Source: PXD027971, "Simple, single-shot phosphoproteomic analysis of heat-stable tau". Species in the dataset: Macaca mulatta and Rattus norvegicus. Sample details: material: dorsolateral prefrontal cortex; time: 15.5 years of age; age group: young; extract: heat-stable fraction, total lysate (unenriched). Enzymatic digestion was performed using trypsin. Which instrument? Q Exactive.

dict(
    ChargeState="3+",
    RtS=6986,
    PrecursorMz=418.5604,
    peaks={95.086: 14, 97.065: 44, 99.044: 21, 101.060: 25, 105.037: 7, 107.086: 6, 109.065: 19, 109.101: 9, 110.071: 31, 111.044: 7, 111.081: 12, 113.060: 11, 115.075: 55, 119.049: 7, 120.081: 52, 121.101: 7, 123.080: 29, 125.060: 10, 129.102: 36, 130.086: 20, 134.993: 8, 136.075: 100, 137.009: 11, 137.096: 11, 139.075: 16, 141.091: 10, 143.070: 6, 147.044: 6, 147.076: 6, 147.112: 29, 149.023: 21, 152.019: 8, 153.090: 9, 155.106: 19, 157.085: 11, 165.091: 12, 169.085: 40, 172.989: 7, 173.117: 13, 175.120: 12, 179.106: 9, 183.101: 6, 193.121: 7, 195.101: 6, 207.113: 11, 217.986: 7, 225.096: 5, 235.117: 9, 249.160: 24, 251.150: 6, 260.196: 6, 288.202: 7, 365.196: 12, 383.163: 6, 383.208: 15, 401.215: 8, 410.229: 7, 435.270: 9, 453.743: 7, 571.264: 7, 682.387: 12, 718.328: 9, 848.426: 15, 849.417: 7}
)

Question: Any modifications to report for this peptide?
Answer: No modifications to list.

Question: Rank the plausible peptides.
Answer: LYASHFQFIK
Reliability: near certain

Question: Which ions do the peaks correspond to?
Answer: 136.075 Imm-Y | 120.081 Imm-F | 129.102 y1-H2O | 110.071 Imm-H | 147.112 y1 | 249.160 a2 | 130.086 y1-NH3 | 682.387 y5 | 410.229 y6^2 | 453.743 y7^2 | 260.196 y2

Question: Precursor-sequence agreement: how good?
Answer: Computed m/z 418.5608, giving -0.9 ppm error.